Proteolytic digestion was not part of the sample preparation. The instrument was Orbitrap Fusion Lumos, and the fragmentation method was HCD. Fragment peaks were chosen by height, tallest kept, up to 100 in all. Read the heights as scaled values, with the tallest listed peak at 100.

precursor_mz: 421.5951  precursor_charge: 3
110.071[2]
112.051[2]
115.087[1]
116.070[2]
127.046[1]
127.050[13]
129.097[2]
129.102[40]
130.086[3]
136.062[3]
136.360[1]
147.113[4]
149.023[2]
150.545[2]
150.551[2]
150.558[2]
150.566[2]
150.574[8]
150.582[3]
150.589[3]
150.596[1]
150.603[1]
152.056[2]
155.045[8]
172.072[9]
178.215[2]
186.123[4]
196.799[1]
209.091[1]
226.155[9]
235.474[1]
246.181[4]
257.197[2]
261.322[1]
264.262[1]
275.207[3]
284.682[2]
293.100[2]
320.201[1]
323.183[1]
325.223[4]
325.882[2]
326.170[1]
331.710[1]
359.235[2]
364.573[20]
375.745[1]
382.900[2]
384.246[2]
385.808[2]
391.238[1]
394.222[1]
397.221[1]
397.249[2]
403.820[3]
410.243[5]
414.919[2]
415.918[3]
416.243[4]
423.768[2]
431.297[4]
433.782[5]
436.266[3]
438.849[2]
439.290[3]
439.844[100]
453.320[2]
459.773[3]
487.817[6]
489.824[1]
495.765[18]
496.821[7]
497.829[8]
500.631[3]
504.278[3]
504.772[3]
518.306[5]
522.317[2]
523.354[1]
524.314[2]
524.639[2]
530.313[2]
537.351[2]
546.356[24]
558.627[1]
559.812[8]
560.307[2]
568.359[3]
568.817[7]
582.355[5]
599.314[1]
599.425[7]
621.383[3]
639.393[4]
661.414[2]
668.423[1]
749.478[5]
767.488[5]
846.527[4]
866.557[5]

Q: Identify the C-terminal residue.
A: Valine, i.e. V.

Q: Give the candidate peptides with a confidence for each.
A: {"GNPKVKAHGKKV": 0.99}

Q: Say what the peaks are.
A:
246.181	y_2 +KV
431.297	y_4 +GK
568.359	y_5 +H
284.682	y_5^2+
639.393	y_6 +A
320.201	y_6^2+
767.488	y_7 +K
384.246	y_7^2+
866.557	y_8 +V
433.782	y_8^2+
497.829	y_9^2+ +K
546.356	y_10^2+ +P
364.573	y_10^3+
172.072	b_2 +GN
397.221	b_4 +PK
155.045	b_2-NH3
415.918	p-NH3^3+
110.071	Imm-H